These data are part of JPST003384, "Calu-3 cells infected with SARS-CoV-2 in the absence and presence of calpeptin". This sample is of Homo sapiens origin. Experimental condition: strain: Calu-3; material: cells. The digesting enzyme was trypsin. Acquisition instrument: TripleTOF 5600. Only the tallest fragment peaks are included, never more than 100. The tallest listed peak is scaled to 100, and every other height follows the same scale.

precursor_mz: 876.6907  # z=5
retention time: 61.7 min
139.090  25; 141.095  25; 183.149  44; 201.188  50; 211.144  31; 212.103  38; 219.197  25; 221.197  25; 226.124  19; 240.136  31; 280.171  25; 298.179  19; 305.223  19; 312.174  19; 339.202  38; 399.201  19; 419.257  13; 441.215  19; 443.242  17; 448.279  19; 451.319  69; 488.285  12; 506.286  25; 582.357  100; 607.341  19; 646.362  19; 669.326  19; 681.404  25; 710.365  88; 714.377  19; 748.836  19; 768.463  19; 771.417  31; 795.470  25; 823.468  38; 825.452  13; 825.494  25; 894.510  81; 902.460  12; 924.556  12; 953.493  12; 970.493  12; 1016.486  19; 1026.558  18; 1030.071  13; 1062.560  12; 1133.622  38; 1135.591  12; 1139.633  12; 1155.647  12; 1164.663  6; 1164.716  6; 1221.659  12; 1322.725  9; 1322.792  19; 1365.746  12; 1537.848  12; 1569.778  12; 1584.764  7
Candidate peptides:
1. (+304.21)-NSFGLAPAAPLQVHAPLSPNQTVEISLPLSTVGSVMK(+304.21) | probable
PTMs: an iTRAQ 8-plex tag on the N-terminus and an iTRAQ 8-plex tag on K37; Error: -0.3 ppm; Matched intensity: 49%; Backbone bonds with an ion: 12 of 36; Protein match: AP-1 complex subunit beta-1 (AP1B1, Q10567); Position in protein: 769-805; Measured neutral mass: 4378.417 Da; Stretches of unproven order: F3-G4, P7-A9, P10-L27, P28-T31, S34-V35
Peak assignments:
  451.319 y1
  582.357 y2
  768.463 y4
  825.494 y5
  924.556 y6
  1322.792 y10
  419.257 b1
  506.286 b2
  710.365 b4
  823.468 b5
  894.510 b6
  1133.622 b9
  488.285 b2-H2O
  1030.071 b18-NH3++
  795.470 a5
  240.136 int. APA
  298.179 int. PLS
  339.202 int. PLQ
  441.215 int. PNQT
  669.326 int. PNQTVE